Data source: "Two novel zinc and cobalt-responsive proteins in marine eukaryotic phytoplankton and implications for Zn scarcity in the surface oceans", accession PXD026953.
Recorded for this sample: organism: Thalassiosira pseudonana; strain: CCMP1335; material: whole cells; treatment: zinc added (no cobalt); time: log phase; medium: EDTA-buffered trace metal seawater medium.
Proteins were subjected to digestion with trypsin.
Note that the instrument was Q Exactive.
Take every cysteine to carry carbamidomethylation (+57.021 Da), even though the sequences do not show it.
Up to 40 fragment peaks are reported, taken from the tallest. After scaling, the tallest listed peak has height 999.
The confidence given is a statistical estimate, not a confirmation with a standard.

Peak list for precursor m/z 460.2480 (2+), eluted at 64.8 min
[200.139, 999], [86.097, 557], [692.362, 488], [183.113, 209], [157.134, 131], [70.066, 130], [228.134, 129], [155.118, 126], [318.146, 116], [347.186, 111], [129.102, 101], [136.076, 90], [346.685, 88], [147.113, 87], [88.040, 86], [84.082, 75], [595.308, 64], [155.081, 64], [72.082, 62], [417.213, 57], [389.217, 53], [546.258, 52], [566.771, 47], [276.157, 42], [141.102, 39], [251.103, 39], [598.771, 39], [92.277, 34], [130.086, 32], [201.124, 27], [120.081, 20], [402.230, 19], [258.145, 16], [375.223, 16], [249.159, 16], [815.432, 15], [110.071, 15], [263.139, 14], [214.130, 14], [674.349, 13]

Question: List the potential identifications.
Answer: NLPGYVEK
Chance of being right: 0.98

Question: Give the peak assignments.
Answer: y1 147.11; y2 276.16; y3 375.22; y5 595.31; y6 692.36; y6++ 346.69; b2 228.13; y1-H2O 129.10; y1-NH3 130.09; y2-H2O 258.15; y6-H2O 674.35; a2 200.14; internal PG 155.08; internal YV 263.14; internal PGY 318.15; internal PGYV 417.21; internal PGYVE 546.26; immonium P 70.07; immonium V 72.08; immonium K-NH3 84.08; immonium L/I 86.10; immonium Y 136.08

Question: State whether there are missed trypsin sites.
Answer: Zero.

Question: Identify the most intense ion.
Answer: Peak at m/z 200.139, assigned a2: the first 2 residues (NL), charge 1+, minus CO.